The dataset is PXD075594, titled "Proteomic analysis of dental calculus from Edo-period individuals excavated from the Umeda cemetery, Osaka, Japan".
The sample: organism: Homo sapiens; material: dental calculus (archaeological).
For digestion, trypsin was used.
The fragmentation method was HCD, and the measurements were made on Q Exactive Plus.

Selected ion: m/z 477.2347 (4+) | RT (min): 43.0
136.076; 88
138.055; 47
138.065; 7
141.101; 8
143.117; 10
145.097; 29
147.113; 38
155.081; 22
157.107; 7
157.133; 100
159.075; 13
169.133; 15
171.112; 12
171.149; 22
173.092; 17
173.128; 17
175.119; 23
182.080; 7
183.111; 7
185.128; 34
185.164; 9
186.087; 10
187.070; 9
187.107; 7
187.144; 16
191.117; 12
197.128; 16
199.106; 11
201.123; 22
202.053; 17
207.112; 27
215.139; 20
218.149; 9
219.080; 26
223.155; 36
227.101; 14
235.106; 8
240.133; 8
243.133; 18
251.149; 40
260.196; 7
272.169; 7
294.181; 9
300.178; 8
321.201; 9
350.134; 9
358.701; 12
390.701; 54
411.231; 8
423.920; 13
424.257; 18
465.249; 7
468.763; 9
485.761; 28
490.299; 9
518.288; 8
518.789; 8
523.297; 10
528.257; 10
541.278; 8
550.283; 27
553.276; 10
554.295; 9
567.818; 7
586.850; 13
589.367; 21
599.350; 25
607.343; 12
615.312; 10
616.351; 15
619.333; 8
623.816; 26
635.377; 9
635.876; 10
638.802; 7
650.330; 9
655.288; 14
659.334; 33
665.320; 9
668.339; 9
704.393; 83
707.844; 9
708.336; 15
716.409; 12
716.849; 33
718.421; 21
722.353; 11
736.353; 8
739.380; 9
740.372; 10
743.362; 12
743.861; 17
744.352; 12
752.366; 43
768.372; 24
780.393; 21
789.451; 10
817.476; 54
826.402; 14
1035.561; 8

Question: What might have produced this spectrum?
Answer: AIAM(+15.99)ADAFEAEEGRRPR
Confidence in the match: firm, 99%

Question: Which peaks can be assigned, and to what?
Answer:
ion	m/z
a2	157.133
y13(2+)	752.366
b2	185.128
y11(2+)	659.334
y12(2+)	716.849
y8(2+)	485.761
y9(2+)	550.283
y10(2+)	623.816
y1	175.119
y13-H2O(2+) M+1	743.861
y12-NH3(2+)	708.336
y13-H2O(2+)	743.362
y5(2+)	321.201
y11-H2O(2+)	650.330
y12-H2O(2+)	707.844
y9-H2O(2+)	541.278
y1-H2O	157.107
y2	272.169

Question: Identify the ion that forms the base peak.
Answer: m/z 157.133 is a2: the first 2 residues (AI), charge 1+, minus CO.

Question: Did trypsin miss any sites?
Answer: The chain stayed uncut after R14, which makes 1.

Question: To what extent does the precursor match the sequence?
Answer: With a calculated m/z of 477.2364, the error comes to -3.5 ppm.

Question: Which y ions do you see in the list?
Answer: y1, y2, y5, y8, y9, y10, y11, y12 and y13.